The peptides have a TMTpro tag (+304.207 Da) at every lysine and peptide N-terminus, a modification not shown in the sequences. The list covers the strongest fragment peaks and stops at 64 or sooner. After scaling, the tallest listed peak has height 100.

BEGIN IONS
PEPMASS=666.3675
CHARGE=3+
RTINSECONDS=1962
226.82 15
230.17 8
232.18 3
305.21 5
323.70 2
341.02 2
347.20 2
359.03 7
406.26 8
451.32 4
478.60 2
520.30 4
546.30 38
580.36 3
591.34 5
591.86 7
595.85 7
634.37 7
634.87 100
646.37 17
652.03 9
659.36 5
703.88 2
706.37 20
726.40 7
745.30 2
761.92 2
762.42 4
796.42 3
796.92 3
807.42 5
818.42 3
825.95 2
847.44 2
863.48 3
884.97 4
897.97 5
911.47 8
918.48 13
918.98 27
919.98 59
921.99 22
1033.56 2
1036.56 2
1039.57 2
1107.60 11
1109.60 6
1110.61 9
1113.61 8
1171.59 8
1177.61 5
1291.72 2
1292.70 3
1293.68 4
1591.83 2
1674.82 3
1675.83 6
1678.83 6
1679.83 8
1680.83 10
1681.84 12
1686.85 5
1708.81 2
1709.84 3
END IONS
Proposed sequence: TNADTPKDAQTAR, 99%
Calculated mass: 1996.0835 Da | Precursor error: -1.4 ppm | Taxon: Bdellovibrio bacteriovorus | Precursor neutral mass: 1996.081 Da | Residues whose order the peaks leave open: P6-D8, T11-R13
Peak annotations: tag ion (305.21), y3 (347.20), b1 (406.26), b2 (520.30), y5 (546.30), b3 (591.34), y8++ (595.85), y9++ (646.37), y10++ (703.88), b4 (706.37), b8++ (726.40), b9++ (761.92), b9++ iso1 (762.42), y12++ (796.42), y12++ iso1 (796.92), b5 (807.42), b10++ (825.95), y9 (1291.72), y12 (1591.83)

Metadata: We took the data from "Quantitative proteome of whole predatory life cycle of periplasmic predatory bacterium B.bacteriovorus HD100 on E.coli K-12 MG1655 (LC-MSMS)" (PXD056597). The specimen is from Bdellovibrio bacteriovorus HD100. Sample conditions: strain: HD100 and K-12 MG1655; material: cell pellet; genotype: wild type; medium: Ca/HEPES buffer. The protein sample was treated with trypsin for digestion. The instrument in this experiment was Orbitrap Fusion Lumos.